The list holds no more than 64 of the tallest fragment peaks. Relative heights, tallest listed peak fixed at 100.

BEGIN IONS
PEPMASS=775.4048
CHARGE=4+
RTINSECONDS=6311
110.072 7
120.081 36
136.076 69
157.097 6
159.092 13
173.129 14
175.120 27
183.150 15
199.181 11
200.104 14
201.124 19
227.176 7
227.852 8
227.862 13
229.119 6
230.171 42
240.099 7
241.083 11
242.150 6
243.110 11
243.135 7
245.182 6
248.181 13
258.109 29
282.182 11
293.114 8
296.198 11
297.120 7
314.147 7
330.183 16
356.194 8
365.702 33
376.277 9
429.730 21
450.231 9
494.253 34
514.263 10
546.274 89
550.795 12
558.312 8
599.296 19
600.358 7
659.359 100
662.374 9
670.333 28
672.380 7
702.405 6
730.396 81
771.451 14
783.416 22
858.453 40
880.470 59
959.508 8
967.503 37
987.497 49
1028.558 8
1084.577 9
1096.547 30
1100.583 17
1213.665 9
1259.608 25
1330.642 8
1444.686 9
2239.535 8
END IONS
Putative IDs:
- [+229.1629]-GGSDLAQELILSLQNAYESPLAFNYR, 0.99
Theoretical neutral mass: 3097.5923 Da; Error: -0.7 ppm; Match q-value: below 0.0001; Protein match: Ribosomal RNA-processing protein 42 (Rrp42, Q29QQ9); Residues: 97-122; Taxon: Drosophila melanogaster; Neutral mass: 3097.590 Da
Ions assigned: 175.120: y1, 599.296: y4, 670.333: y5, 783.416: y6, 880.470: y7, 967.503: y8, 1096.547: y9, 1259.608: y10, 1330.642: y11, 1444.686: y12, 546.274: b4, 659.359: b5, 730.396: b6, 858.453: b7, 987.497: b8, 1100.583: b9, 1213.665: b10, 702.405: a6, 959.508: a8, 173.129: internal-LS-CO, 199.181: internal-LI-CO, 200.104: internal-AQ, 201.124: internal-LS, 227.176: internal-LI, 229.119: internal-DL, 240.099: internal-QE-H2O, 242.150: internal-LQ, 243.110: internal-QN, 243.135: internal-EL, 258.109: internal-QE, 282.182: internal-PLA, 293.114: internal-YE, 314.147: internal-QNA, 356.194: internal-LQN, 120.081: F immonium, 136.076: Y immonium, 230.171: whole tag

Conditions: This sample is of Drosophila melanogaster origin. The proteins had been digested by trypsin. The method of fragmentation was HCD.